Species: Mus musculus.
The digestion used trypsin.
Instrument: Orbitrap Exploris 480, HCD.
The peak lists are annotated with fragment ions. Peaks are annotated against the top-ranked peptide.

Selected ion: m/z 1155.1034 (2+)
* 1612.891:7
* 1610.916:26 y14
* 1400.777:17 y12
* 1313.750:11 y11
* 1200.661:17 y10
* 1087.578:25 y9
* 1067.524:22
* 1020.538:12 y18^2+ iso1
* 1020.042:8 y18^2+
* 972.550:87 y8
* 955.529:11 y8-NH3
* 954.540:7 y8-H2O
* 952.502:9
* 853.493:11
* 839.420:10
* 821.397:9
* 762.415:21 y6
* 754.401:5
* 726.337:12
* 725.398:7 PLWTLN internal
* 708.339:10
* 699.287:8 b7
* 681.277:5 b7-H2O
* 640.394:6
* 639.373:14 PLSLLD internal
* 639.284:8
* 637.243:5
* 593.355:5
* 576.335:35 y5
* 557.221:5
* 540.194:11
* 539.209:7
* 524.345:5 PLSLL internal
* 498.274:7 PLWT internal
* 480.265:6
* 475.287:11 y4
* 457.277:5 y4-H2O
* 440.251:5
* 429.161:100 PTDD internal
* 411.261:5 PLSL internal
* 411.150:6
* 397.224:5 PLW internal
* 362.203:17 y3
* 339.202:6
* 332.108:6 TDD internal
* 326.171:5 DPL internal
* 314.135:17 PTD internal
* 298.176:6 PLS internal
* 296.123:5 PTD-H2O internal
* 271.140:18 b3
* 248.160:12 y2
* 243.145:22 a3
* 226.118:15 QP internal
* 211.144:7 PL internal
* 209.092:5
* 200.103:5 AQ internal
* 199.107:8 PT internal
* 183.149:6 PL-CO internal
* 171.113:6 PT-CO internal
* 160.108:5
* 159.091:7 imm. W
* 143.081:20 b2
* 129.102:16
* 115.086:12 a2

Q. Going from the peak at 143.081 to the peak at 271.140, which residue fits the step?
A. The gap equals 128.059 and corresponds to glutamine (Q), which has a residue mass of 128.059.

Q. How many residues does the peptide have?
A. 21 amino acid residues.

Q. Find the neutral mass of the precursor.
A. Neutral mass: 2308.192 Da; formula: (m/z − 1.00728) × 2.

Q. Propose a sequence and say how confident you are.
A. {"AAQPTDDPLSLLDPLWTLNKT": "99%"}

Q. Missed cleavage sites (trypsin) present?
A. n = 1; after K20.